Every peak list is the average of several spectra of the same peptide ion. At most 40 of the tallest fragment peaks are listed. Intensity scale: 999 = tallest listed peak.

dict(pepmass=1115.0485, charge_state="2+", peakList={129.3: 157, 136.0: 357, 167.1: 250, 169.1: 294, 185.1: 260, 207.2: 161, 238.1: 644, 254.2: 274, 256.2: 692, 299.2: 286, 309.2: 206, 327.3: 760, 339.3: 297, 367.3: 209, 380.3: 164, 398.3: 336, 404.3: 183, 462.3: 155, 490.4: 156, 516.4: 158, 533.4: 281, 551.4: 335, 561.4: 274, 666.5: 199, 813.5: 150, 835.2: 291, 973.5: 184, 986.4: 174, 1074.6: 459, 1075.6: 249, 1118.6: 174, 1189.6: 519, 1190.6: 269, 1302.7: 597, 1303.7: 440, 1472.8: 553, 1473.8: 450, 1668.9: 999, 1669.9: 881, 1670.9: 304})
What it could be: {"AYPSAAPVGILDTC(cam)FDFSGIK": "very high"}
Modifications: carbamidomethylation on C14 | Calculated mass: 2228.0824 Da | Explained intensity: 60% | Bonds covered: 11 of 20
Ions assigned: y15 (1668.9); y15 M+1 (1669.9); y11 (1302.7); y13 (1472.8); y10 (1189.6); y9 (1074.6); y13 M+1 (1473.8); y11 M+1 (1303.7); immonium Y (136.0); y5 (551.4); y15(2+) (835.2); y5-H2O or a6 (533.4); b6 (561.4); y10 M+1 (1190.6); y9 M+1 (1075.6); y6 (666.5); y8 (973.5); y4 (404.3); a2 (207.2); y1-H2O (129.3); b5 (490.4); a5 (462.3); y7 (813.5)

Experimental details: organism=Zea mays. The spectra were recorded with HCD fragmentation. Fragment m/z values are accurate only to about 0.5.